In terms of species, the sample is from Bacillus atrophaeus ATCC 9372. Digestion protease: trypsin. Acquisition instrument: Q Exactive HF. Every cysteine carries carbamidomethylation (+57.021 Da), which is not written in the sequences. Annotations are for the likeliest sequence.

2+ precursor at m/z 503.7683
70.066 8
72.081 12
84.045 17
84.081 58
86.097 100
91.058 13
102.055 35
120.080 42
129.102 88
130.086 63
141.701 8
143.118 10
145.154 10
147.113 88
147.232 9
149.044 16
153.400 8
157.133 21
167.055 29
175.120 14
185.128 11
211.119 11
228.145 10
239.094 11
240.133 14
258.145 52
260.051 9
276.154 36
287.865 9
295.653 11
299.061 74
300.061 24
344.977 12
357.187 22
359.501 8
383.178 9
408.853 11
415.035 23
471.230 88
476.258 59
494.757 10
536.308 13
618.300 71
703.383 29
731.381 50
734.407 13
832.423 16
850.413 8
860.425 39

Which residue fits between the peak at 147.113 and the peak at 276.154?
The distance between the peaks is 129.041, which fits the residue mass of glutamate (E), 129.043.

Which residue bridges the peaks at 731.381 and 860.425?
Taking the difference yields 129.044, in agreement with glutamate (E), residue mass 129.043.

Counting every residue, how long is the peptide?
8 residues long.

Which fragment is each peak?
mz,ion
147.113,y1 +K
276.154,y2 +E
536.308,y4 +FL
228.145,b2 +RA
471.230,b4 +QD
618.300,b5 +F
731.381,b6 +L
860.425,b7 +E
129.102,y1-H2O
130.086,y1-NH3
258.145,y2-H2O
832.423,y7-H2O
211.119,b2-NH3
357.187,b6-H2O²⁺
703.383,a6
84.045,Imm-E-H2O
84.081,Imm-K-NH3
86.097,Imm-L/I
102.055,Imm-E
120.080,Imm-F

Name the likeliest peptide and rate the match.
1. RAQDFLEK [99%]

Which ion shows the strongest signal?
For m/z 86.097, the assignment is Imm-L/I: the immonium ion of leucine or isoleucine.

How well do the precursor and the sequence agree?
Referenced to the computed m/z of 503.7694, the error is -2.3 ppm.

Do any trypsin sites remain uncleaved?
1 skipped, after R1.

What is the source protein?
High affinity arginine ABC transporter (ATP-binding protein) (BATR1942_10290, A0ABM5LYL3), residues 231 to 238.